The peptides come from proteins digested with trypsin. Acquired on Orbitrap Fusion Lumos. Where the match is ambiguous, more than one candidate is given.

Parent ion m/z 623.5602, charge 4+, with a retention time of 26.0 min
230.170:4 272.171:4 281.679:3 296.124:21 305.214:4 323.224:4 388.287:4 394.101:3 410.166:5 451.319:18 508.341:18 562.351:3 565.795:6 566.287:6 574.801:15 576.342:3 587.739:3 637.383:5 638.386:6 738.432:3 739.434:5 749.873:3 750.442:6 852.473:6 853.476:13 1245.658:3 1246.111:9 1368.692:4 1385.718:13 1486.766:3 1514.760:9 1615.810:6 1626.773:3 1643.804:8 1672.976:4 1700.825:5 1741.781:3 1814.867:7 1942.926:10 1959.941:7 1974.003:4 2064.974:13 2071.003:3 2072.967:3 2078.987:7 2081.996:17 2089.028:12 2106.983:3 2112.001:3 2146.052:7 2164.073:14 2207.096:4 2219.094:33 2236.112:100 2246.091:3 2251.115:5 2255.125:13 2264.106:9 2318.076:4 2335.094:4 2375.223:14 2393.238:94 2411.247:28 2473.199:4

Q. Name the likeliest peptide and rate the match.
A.
#1 [TMTpro]-DRQEQQRAS[Phospho]EEGGGQK[TMTpro] (almost certain, 99%)

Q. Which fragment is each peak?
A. 451.319 [y1], 750.442 [y5], 576.342 [b2], 1245.658 [b7], 1741.781 [b11], 562.351 [y2-NH3], 281.679 [y2-NH3 2+], 574.801 [y9-H3PO4 2+], 1974.003 [y15-H3PO4], 1385.718 [b9-H3PO4], 1514.760 [b10-H3PO4], 1643.804 [b11-H3PO4], 1700.825 [b12-H3PO4], 1814.867 [b14-H3PO4], 1942.926 [b15-H3PO4], 1246.111 [p 2+], 305.214 [intact tag]

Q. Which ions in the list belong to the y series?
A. y1 and y5.

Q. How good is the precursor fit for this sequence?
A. The computed m/z is 623.5600; the error is therefore +0.3 ppm.

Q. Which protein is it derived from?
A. Golgi membrane protein 1 (Golm1, Q91XA2), residues 311 to 326.

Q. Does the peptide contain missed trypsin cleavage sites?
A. 2, on the C-terminal side of R2 and R7.